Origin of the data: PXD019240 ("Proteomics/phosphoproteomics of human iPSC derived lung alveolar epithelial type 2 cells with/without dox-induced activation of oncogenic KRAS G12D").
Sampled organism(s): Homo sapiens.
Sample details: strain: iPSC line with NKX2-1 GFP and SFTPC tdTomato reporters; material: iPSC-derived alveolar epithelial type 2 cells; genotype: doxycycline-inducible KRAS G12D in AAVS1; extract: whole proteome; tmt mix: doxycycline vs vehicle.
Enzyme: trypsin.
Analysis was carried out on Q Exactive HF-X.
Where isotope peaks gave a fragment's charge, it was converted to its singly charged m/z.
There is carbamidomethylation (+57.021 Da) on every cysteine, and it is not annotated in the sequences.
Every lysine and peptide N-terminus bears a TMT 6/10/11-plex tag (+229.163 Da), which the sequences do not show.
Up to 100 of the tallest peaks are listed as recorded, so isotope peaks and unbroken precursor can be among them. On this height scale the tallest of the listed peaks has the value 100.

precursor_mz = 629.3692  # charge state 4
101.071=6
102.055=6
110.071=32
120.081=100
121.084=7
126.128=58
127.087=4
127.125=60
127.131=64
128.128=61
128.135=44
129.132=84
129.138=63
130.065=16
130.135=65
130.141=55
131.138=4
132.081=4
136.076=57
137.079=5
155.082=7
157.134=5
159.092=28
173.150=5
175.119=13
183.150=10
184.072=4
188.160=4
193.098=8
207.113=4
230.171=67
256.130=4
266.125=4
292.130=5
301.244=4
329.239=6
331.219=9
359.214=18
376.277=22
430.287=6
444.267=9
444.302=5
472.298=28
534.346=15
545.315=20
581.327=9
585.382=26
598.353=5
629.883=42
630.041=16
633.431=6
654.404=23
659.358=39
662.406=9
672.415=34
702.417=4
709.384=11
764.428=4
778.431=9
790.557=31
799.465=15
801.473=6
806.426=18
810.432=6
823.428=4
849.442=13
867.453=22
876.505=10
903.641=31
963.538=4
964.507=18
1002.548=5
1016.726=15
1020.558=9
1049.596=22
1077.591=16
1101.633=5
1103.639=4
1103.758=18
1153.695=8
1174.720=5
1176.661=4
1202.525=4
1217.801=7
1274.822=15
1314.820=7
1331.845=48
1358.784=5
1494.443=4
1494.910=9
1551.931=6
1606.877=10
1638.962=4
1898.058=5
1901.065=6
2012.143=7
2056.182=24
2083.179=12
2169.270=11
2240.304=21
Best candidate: EIISFGSGYGGNSLLGKK
ID confidence: high
PTMs: only the fixed ones
Chemical formula: C106[13C]12H191N24[15N]3O32
Calculated monoisotopic mass: 2513.4462 Da
Explained intensity: 65%
Backbone bonds with an ion: 15 of 17
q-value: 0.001
Fragment annotation: 102.055 imm(E) | 120.081 imm(F) | 121.084 imm(F)+i | 126.128 reporter | 127.125 reporter | 127.131 reporter | 128.128 reporter | 128.135 reporter | 129.132 reporter | 129.138 reporter | 130.135 reporter | 130.141 reporter | 131.138 reporter | 136.076 imm(Y) | 137.079 imm(Y)+i | 230.171 intact tag | 292.130 SFG internal | 331.219 a1 | 359.214 b1 | 376.277 y1 | 444.302 a2 | 472.298 b2 | 585.382 b3 | 654.404 b4-18 | 672.415 b4 | 790.557 y3 | 801.473 b5-18 | 876.505 b6 | 903.641 y4 | 963.538 b7 | 1002.548 b8-18 | 1016.726 y5 | 1020.558 b8 | 1103.758 y6 | 1217.801 y7 | 1274.822 y8 | 1314.820 y9-17 | 1331.845 y9 | 1494.910 y10 | 1551.931 y11 | 1638.962 y12